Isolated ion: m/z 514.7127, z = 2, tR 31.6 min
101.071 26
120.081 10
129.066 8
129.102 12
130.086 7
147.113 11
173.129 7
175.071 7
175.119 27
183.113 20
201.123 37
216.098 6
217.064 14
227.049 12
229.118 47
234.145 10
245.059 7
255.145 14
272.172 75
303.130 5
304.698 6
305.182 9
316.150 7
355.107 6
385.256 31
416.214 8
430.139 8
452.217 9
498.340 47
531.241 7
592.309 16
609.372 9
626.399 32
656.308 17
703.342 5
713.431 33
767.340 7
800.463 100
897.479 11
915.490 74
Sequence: not identified
Neutral mass: 1027.411 Da

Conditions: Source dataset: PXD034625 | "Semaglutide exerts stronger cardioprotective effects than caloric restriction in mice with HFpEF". Taxon: Mus musculus. Conditions of this sample: material: blood plasma. enzyme=trypsin. Fragmentation method: HCD.